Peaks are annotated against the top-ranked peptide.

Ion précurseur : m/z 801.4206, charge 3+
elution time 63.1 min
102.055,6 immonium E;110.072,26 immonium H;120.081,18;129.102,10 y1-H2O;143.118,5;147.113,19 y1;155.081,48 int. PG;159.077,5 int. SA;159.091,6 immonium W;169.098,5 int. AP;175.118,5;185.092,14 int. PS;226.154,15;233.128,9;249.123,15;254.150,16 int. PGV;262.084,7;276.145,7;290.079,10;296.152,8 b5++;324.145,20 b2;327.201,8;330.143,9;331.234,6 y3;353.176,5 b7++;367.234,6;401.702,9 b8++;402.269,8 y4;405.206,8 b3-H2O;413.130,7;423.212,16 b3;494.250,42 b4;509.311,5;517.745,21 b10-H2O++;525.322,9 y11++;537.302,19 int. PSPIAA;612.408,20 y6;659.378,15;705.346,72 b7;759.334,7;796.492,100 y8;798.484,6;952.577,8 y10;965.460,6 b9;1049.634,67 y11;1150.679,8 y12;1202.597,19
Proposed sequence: HWVAPGGPYSAETPGVPSPIAALK (confidence 0.99)
Chemical formula: C112H168N28O31
Theoretical neutral mass: 2401.2430 Da
Cleavages seen: 15 of 23
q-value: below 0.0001
Source protein: Interferon regulatory factor 2-binding protein 1 (IRF2BP1, Q8IU81)
Residues: 404-427
Observed mass: 2401.240 Da
Residues the ladder does not order: H1-W2, S10-E12, G15-V16, P17-S18, P19-I20, A22-L23

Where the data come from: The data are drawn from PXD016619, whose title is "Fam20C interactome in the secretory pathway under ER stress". In terms of species, the sample is from Homo sapiens. Recorded for this sample: strain: HepG2; material: cells; genotype: FLAG-tagged Fam20C overexpression; extract: anti-FLAG immunoprecipitation, in-gel digest. Proteins were digested with trypsin. Data were collected with HCD fragmentation on Q Exactive.